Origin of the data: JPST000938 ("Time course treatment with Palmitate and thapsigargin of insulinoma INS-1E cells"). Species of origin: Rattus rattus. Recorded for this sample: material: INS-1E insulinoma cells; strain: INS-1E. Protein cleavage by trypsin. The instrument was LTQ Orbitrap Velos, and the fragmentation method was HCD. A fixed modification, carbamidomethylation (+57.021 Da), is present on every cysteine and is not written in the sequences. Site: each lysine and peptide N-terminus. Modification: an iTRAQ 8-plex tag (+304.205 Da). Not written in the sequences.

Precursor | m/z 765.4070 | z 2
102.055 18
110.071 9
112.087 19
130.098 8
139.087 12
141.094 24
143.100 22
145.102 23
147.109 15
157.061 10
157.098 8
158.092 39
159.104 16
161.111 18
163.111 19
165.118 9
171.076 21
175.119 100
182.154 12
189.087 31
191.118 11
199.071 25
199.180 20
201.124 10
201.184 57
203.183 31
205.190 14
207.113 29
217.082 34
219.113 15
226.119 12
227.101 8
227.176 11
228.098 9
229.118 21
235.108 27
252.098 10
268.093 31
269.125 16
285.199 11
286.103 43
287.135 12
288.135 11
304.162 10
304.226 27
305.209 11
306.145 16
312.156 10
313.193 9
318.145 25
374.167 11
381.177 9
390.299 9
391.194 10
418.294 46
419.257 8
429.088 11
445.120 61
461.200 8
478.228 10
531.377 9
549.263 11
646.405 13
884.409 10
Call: LLDTSFASSER
Estimated confidence: 0.99
Mods: only the fixed ones
Chemical formula: C59[13C]7H108N17[15N]O23
Monoisotopic mass: 1528.8040 Da
Precursor mass error: -3.0 ppm
Intensity explained: 30%
Bonds covered: 8 of 10
Neutral mass: 1528.799 Da
Residues the ladder does not order: T4-F6
Explained peaks: 102.055 (imm(E)); 112.087 (imm(R-NH3)); 158.092 (y1-NH3); 175.119 (y1); 287.135 (y2-NH3); 288.135 (internal SFA-H2O); 304.162 (y2); 305.209 (intact tag); 306.145 (internal SFA); 374.167 (y3-NH3); 390.299 (a1); 391.194 (y3); 418.294 (b1); 461.200 (y4-NH3); 478.228 (y4); 531.377 (b2); 549.263 (y5); 646.405 (b3); 884.409 (y8)